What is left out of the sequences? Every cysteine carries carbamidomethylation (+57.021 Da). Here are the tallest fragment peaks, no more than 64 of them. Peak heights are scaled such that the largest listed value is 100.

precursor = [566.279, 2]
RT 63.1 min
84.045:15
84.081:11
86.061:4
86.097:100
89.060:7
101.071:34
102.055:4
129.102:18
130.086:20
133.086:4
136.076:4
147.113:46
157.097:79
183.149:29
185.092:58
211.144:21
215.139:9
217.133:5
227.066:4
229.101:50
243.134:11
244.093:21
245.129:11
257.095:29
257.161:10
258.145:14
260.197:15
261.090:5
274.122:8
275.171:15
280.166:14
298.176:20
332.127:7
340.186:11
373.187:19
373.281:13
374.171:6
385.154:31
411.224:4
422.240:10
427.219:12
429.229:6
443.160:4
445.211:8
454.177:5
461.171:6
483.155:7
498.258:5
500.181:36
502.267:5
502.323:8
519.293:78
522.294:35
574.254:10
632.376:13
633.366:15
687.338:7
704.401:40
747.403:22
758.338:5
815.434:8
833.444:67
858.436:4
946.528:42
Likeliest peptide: CLQ[-17.0265]DLPFQK
P(correct): 75%
Fragment ions:
84.045:15 "imm(Q-NH3)"
84.081:11 "imm(K-NH3)"
86.061:4 "?"
86.097:100 "imm(L/I)"
89.060:7 "?"
101.071:34 "imm(Q)"
102.055:4 "?"
129.102:18 "y1-H2O"
130.086:20 "y1-NH3"
133.086:4 "?"
136.076:4 "?"
147.113:46 "y1"
157.097:79 "?"
183.149:29 "?"
185.092:58 "?"
211.144:21 "?"
215.139:9 "?"
217.133:5 "?"
227.066:4 "?"
229.101:50 "?"
243.134:11 "?"
244.093:21 "?"
245.129:11 "?"
257.095:29 "?"
257.161:10 "y2-H2O"
258.145:14 "y2-NH3"
260.197:15 "?"
261.090:5 "?"
274.122:8 "b2"
275.171:15 "y2"
280.166:14 "?"
298.176:20 "?"
332.127:7 "?"
340.186:11 "?"
373.187:19 "int. PFQ"
373.281:13 "?"
374.171:6 "?"
385.154:31 "b3"
411.224:4 "?"
422.240:10 "y3"
427.219:12 "?"
429.229:6 "?"
443.160:4 "?"
445.211:8 "?"
454.177:5 "?"
461.171:6 "?"
483.155:7 "b4-NH3"
498.258:5 "?"
500.181:36 "b4"
502.267:5 "y4-NH3"
502.323:8 "?"
519.293:78 "y4"
522.294:35 "?"
574.254:10 "?"
632.376:13 "y5"
633.366:15 "?"
687.338:7 "?"
704.401:40 "?"
747.403:22 "y6"
758.338:5 "?"
815.434:8 "?"
833.444:67 "?"
858.436:4 "y7"
946.528:42 "?"

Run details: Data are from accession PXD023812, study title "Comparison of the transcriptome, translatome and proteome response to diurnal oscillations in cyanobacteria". The sample was prepared from Synechocystis sp. PCC 6803 substr. GT-I. The protease here was trypsin. Fragment spectra were generated by HCD and measured on Q Exactive HF.